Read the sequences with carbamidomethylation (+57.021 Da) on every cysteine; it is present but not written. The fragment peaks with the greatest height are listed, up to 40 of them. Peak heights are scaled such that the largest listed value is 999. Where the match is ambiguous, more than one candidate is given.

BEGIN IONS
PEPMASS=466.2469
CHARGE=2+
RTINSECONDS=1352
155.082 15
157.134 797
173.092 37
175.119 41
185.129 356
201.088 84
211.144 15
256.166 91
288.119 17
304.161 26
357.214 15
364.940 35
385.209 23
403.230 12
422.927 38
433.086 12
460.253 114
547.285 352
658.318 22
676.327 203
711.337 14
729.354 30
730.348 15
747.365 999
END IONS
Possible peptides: {"AIAESGVER": "99%"}
Formula: C38H66N12O15
Intensity explained: 96%
Protein match: Proteasome subunit beta type-6 (PSMB6, P28072)
Organism: Homo sapiens
Observed mass: 930.479 Da
Peaks accounted for:
157.134 → a2
173.092 → internal-AE-CO
175.119 → y1
185.129 → b2
201.088 → internal-AE
256.166 → b3
288.119 → internal-AES
304.161 → y2
357.214 → a4
385.209 → b4
403.230 → y3
460.253 → y4
547.285 → y5
658.318 → y6-H2O
676.327 → y6
729.354 → y7-H2O
747.365 → y7

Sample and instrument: Organism of origin: Homo sapiens. Ion dissociation was performed by HCD.